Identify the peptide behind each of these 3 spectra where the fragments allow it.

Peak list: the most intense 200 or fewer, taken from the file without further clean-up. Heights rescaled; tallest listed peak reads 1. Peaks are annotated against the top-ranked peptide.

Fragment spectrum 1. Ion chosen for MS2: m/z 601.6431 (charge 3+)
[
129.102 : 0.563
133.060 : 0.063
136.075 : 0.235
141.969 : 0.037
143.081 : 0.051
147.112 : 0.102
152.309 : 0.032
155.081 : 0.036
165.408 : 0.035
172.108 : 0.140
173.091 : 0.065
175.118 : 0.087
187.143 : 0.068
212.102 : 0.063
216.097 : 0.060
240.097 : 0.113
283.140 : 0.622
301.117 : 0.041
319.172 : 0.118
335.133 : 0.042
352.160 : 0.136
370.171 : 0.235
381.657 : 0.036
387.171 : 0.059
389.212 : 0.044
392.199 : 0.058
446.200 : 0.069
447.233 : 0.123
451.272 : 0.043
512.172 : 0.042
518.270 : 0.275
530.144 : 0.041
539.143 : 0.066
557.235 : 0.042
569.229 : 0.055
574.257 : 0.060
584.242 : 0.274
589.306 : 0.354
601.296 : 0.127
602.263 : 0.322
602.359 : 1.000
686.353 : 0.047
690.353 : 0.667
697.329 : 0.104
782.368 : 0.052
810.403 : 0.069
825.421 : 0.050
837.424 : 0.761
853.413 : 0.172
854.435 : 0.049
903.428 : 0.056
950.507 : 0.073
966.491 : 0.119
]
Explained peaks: 175.12 y1 +R | 319.17 y3 +GS | 447.23 y4 +Q | 518.27 y5 +A | 589.31 y6 +A | 690.35 y7 +T | 837.42 y8 +F | 950.51 y9 +L | 782.37 b7 | 853.41 b8 +A | 966.49 b9 +L | 129.10 a2 | 825.42 a8 | 143.08 internal AA | 155.08 internal TA-H2O | 173.09 internal TA | 212.10 internal PN | 569.23 internal PND[Carbamidomethyl]NA
Rank 1: GVKPND[Carbamidomethyl]NALFTAAQGSR (0.45); alternatively [Carbamidomethyl]-GVKPNDNALFTAAQGSR (0.15); alternatively GVK[Carbamidomethyl]PNDNALFTAAQGSR (0.10)

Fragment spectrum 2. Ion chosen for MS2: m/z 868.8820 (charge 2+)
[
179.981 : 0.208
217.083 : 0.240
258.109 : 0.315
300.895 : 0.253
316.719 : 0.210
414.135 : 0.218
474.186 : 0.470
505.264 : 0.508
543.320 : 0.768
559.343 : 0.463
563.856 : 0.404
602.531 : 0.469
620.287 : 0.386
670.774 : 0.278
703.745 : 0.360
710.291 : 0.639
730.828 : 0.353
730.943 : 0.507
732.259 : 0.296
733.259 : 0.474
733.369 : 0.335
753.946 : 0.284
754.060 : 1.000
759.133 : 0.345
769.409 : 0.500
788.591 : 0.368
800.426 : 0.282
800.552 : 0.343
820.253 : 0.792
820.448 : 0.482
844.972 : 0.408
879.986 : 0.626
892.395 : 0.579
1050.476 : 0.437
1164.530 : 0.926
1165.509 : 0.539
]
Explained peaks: 505.26 y5 | 620.29 y6 +N[Deamidated] | 1050.48 y11 | 217.08 b2 +SE | 474.19 b4 +QE | 258.11 internal AN[Deamidated]A
Rank 1: SEQEVNSASNAN[Deamidated]AGTEK (0.85)
Calculated monoisotopic mass: 1735.7497 Da; Backbone bonds with an ion: 5 of 16; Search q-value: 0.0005; Taxon: Flavobacterium johnsoniae

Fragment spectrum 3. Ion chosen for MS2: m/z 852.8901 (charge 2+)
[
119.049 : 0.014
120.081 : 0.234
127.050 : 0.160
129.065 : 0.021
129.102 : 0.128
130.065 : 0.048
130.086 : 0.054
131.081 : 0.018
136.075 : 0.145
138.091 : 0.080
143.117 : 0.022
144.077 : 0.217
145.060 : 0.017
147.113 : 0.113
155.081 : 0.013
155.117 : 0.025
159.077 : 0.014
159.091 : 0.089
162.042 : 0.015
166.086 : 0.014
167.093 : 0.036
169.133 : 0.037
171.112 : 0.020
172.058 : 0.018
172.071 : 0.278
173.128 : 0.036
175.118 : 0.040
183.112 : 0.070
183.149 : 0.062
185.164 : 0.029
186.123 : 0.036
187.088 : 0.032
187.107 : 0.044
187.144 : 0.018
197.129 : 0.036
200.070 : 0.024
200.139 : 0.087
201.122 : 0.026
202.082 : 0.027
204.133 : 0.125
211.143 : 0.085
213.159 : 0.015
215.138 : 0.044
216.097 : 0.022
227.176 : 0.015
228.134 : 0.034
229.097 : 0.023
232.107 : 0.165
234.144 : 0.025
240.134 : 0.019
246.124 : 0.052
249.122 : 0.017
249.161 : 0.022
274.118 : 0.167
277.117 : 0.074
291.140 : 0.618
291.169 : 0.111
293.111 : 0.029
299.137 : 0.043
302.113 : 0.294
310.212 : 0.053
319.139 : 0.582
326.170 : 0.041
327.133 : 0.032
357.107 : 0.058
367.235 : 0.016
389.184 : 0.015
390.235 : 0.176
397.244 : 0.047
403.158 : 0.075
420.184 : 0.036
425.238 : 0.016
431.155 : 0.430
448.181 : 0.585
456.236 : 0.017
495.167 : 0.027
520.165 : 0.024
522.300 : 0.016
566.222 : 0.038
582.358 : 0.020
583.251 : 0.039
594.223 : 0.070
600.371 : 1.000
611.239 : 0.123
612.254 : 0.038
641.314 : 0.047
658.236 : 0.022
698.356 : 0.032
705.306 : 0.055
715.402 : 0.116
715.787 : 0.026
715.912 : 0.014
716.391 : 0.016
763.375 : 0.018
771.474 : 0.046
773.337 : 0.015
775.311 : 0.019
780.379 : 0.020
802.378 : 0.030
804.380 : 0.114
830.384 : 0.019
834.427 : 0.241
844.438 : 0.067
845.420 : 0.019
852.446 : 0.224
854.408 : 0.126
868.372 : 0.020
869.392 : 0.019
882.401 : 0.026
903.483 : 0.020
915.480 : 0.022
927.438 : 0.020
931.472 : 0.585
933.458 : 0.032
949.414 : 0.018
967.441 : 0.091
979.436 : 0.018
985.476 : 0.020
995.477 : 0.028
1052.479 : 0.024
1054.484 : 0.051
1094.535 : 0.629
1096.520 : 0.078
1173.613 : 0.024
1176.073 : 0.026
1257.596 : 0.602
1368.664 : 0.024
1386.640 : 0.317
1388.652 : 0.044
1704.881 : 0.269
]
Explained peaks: 147.11 y1 +K | 204.13 y2 +G | 291.17 y3 +S | 390.24 y4 +V | 600.37 y6 +PL | 715.40 y7 +D | 844.44 y8 +E | 931.47 y9 +S | 1094.54 y10 +Y | 1257.60 y11 +Y | 1386.64 y12 +E | 172.07 b1 +[Carbamidomethyl]-N | 319.14 b2 +F | 448.18 b3 +E | 611.24 b4 +Y | 129.10 y1-H2O | 130.09 y1-NH3 | 186.12 y2-H2O | 187.11 y2-NH3 | 582.36 y6-H2O | 302.11 b2-NH3 | 431.16 b3-NH3 | 594.22 b4-NH3 | 144.08 a1 | 420.18 a3 | 583.25 a4 | 127.05 internal SG-H2O | 145.06 internal SG | 183.15 internal PL-CO | 185.16 internal LV-CO | 211.14 internal PL | 213.16 internal LV | 249.12 internal FE-CO | 277.12 internal FE | 293.11 internal EY | 299.14 internal YY-CO | 310.21 internal PLV | 326.17 internal DPL | 327.13 internal YY | 397.24 internal PLVS | 425.24 internal DPLV | 120.08 imm F | 136.08 imm Y
Rank 1: [Carbamidomethyl]-NFEYYSEDPLVSGK (0.80)

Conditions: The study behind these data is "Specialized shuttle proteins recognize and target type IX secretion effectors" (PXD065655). The biological material was derived from Flavobacterium johnsoniae. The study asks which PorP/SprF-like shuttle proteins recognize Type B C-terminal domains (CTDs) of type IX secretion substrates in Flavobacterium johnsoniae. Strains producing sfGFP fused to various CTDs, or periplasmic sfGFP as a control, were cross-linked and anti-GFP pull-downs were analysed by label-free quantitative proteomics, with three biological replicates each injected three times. Peptides were produced with trypsin as the protease. The measurements were made on Q Exactive Plus. Multiply charged fragments may be listed at their singly charged m/z, since the data were charge-deconvoluted.